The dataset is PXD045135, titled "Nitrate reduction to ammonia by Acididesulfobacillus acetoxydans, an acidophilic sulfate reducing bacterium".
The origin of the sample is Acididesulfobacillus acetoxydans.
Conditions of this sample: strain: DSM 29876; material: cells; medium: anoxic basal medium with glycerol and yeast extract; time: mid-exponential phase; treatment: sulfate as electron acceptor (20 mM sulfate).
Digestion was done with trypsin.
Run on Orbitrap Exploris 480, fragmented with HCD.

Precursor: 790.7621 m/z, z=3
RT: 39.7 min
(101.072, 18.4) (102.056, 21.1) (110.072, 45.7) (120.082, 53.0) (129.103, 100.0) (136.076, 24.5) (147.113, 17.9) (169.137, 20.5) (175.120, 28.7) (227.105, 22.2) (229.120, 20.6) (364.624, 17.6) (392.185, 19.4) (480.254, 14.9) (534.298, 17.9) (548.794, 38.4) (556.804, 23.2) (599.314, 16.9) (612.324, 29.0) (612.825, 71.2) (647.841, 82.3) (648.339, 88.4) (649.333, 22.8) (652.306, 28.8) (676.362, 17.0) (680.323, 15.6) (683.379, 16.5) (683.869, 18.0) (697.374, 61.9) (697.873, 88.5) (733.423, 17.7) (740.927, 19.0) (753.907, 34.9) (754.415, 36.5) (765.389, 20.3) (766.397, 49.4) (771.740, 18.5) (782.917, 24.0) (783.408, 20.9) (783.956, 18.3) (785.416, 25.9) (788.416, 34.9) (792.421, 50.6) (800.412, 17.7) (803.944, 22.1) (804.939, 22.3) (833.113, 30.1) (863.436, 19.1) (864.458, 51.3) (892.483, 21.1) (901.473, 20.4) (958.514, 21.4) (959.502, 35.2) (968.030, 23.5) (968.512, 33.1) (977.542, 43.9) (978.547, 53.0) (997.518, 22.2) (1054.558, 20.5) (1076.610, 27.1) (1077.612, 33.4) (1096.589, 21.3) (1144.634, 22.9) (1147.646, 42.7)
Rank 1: LRQFQDLGHQAVIVIGDFTGR
How sure: 99%
Formula: C106H168N32O30
Error: +1.7 ppm
Backbone bonds with an ion: 11 of 20
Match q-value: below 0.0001
Protein: Tyrosine--tRNA ligase (tyrS, A0A8S0XV30)
Protein positions: 119-139
Residues whose order the peaks leave open: L1-D6, H9-Q10, G16-D17, F18-G20
Fragment ions: 697.873 = y13-H2O++, 648.339 = b11++ isotope, 647.841 = b11++, 697.374 = b12++, 978.547 = y9 isotope, 120.082 = imm F, 864.458 = y8, 110.072 = imm H, 977.542 = y9, 1147.646 = y11, 754.415 = b13++ isotope, 753.907 = b13++, 788.416 = b6, 1077.612 = y10 isotope, 612.324 = b10++, 652.306 = y6, 175.120 = y1, 1076.610 = y10, 958.514 = b8, 901.473 = b7, 765.389 = y7, 101.072 = imm Q, 480.254 = y4